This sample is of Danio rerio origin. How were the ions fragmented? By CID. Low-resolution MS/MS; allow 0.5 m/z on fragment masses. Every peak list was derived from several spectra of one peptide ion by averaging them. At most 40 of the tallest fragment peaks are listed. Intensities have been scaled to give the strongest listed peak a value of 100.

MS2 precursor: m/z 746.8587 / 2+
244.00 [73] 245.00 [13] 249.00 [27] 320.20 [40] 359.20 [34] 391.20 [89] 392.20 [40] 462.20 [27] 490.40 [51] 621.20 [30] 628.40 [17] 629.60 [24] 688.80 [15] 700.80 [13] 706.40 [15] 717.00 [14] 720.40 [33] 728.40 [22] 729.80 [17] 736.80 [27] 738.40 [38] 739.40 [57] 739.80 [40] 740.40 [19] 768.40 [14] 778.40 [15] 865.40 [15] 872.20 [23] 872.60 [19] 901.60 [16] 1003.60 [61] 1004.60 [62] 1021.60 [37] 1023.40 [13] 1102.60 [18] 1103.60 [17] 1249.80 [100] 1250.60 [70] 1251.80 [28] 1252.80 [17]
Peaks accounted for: 1249.80 [b_12], 391.20 [b_4], 244.00 [y_2], 1003.60 [y_9], 490.40 [b_5], 320.20 [b_3], 1021.60 [b_10], 359.20 [y_3], 621.20 [b_6], 462.20 [a_5], 249.00 [b_2], 872.60 [y_8], 1102.60 [y_10], 628.40 [y_6], 865.40 [b_8]
Suggested sequence: Q(pyro)HAAVMEDGVLDPK
Certainty: almost certain, 99%
Alternative assignments: none
Molecular formula: C64H101N17O22S | Calculated monoisotopic mass: 1491.7028 Da | Matched intensity: 49% | Cleavages seen: 9 of 13 | Residues the ladder does not order: Q1-H2, E7-D8, G9-V10, P13-K14